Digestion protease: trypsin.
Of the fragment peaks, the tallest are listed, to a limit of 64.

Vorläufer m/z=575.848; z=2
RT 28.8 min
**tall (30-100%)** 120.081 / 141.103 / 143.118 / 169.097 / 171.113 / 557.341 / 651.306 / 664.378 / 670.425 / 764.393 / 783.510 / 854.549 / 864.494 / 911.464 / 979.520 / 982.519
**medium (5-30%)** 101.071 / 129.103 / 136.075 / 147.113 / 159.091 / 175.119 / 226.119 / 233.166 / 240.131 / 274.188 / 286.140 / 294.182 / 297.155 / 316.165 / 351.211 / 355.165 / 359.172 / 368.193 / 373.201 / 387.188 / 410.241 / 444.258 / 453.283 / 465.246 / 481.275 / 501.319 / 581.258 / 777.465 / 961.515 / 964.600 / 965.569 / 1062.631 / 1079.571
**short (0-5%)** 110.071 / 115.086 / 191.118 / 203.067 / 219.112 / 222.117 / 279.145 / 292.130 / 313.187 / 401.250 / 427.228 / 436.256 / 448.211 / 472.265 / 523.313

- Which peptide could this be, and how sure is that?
  #1 APQALILAPTR (confidence 0.99)

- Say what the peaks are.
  {"y1 +R": 175.119, "y4 +APT": 444.258, "y5 +L": 557.341, "y6 +I": 670.425, "y7 +L": 783.510, "y8 +A": 854.549, "b2 +AP": 169.097, "b3 +Q": 297.155, "b4 +A": 368.193, "b5 +L": 481.275, "y4-NH3": 427.228, "y9-H2O": 964.600, "y9-NH3": 965.569, "y10-NH3": 1062.631, "b3-H2O": 279.145, "a2": 141.103, "a5": 453.283, "internal-QAL": 313.187, "internal-PQAL": 410.241, "imm. Q": 101.071}
Likely also present: AVDSIYQVVR, charge 2, m/z 575.32; its peaks: b2 171.113, y2 274.188, b3 286.140, y5 664.378, y6 777.465, y7 864.494, y8 979.520